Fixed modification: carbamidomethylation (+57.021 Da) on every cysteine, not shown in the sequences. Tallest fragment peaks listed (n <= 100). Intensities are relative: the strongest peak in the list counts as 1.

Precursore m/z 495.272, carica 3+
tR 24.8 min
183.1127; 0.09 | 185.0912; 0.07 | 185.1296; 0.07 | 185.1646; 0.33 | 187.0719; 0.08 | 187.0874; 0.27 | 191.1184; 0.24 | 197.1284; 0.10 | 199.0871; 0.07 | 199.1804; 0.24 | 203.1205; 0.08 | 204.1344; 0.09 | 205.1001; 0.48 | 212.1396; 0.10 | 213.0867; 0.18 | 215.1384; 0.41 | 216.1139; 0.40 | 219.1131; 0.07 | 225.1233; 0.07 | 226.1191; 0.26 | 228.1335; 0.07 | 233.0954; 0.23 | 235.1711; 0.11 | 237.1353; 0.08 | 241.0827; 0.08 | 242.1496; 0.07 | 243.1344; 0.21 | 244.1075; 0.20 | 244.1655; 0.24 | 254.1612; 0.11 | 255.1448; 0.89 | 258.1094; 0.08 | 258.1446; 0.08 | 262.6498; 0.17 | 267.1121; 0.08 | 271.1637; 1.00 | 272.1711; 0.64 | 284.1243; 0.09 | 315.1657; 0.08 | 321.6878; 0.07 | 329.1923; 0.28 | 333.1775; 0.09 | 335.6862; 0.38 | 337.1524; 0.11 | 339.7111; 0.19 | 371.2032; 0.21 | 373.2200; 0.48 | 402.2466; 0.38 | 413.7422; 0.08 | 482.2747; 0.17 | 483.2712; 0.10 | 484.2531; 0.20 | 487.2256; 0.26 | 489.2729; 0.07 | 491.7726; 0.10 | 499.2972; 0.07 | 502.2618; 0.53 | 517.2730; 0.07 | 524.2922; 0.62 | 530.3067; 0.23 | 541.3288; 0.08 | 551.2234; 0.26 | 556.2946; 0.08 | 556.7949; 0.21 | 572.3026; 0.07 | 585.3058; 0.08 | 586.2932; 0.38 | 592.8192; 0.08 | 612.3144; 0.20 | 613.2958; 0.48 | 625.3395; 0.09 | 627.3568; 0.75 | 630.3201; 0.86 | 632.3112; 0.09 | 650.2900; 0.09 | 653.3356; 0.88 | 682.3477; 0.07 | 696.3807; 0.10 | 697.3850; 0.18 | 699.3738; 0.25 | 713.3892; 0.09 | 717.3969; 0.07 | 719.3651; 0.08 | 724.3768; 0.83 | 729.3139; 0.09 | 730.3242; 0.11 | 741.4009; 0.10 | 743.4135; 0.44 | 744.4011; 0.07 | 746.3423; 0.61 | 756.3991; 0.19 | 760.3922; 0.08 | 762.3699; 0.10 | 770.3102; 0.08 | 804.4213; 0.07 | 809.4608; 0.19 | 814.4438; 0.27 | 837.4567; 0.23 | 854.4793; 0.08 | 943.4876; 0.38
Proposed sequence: RRLDEALQETPR (high, 99%)
PTMs: none; Matched intensity: 49%; Cleavages seen: 8 of 11; From protein: Immunodominant antigen (LMXM_14_0930, E9APT8); Neutral mass: 1482.794 Da; Stretches of unproven order: L3-D4, P11-R12
Peak annotations: int. AL 185.1296; int. LQ 242.1496; y(2)-H2O+ 254.1612; y(2)-NH3+ 255.1448; int. QE 258.1094; b(4)-NH3++ 262.6498; b(4)++ 271.1637; y(2)+ 272.1711; b(5)++ 335.6862; b(6)++ 371.2032; y(3)+ 373.2200; b(8)-NH3++ 483.2712; y(4)-H2O+ 484.2531; parent-H2O+++ 489.2729; b(8)++ 491.7726; y(4)+ 502.2618; b(4)-NH3+ 524.2922; b(4)+ 541.3288; b(9)++ 556.2946; y(10)++ 586.2932; y(5)-H2O+ 612.3144; y(5)-NH3+ 613.2958; y(5)+ 630.3201; b(5)-NH3+ 653.3356; b(6)-NH3+ 724.3768; b(6)+ 741.4009; y(6)+ 743.4135; y(7)+ 814.4438; b(7)-NH3+ 837.4567; b(7)+ 854.4793; y(8)+ 943.4876

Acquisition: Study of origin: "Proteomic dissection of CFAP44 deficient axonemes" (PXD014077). The sample analysed here came from Leishmania mexicana MHOM/GT/2001/U1103. The sample: strain: MHOM/GT/2001/U1103 Cas9 T7; material: flagellar skeletons (axonemes) of promastigotes; genotype: parental (Cas9 T7); extract: detergent- and salt-insoluble flagellar skeleton fraction. Peptides were produced with trypsin as the protease. Fragmentation was carried out by HCD, with Q Exactive as the instrument.